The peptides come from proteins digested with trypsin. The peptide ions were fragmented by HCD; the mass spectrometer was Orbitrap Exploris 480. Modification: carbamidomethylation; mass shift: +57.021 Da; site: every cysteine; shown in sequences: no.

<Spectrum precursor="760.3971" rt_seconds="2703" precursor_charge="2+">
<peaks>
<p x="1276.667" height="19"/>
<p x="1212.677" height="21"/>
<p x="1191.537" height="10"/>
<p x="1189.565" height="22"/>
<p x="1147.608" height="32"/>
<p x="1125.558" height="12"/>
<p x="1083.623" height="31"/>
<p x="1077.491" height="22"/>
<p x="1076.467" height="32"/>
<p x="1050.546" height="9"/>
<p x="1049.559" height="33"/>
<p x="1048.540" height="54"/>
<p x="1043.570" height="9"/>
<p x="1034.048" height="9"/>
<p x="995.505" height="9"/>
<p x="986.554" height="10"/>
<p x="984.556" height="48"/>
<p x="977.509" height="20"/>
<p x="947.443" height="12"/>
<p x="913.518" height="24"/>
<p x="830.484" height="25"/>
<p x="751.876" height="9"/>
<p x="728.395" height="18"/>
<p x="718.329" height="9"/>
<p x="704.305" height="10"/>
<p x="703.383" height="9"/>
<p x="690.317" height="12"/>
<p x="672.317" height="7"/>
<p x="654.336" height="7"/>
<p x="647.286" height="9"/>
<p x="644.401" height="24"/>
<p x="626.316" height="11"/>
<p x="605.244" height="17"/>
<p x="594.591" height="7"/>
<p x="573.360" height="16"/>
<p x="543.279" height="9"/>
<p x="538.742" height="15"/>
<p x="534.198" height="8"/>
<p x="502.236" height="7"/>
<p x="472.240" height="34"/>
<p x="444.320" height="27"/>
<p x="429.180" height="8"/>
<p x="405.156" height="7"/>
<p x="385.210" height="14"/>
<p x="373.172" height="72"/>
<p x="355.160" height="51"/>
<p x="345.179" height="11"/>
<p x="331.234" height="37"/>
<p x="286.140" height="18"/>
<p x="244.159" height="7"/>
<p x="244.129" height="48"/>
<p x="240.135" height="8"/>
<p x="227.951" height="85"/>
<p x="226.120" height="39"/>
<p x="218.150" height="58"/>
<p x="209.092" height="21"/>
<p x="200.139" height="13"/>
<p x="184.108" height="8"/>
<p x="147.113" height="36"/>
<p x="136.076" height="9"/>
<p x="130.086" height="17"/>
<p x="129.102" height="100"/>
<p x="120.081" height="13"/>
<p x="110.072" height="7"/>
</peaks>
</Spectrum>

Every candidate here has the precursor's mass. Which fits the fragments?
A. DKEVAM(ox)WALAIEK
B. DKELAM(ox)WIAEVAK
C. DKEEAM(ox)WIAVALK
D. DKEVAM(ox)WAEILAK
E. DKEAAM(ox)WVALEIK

D: DKEVAM(ox)WAEILAK. Matched b and y ions per candidate: 14 for A, 6 for B, 7 for C, 20 for D and 7 for E.

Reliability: firm, 99%
Annotation: 147.113 y1, 218.150 y2, 331.234 y3, 444.320 y4, 573.360 y5, 644.401 y6, 830.484 y7, 977.509 y8, 1048.540 y9, 1147.608 y10, 1276.667 y11, 244.129 b2, 373.172 b3, 472.240 b4, 543.279 b5, 690.317 b6, 947.443 b8, 1076.467 b9, 538.742 b9²⁺, 1189.565 b10, 129.102 y1-H2O, 130.086 y1-NH3, 200.139 y2-H2O, 913.518 y8-CH4SO, 984.556 y9-CH4SO, 1083.623 y10-CH4SO, 226.120 b2-H2O, 355.160 b3-H2O, 626.316 b6-CH4SO, 1125.558 b10-CH4SO, 345.179 a3, 728.395 parent-CH4SO²⁺, 751.876 parent-NH3²⁺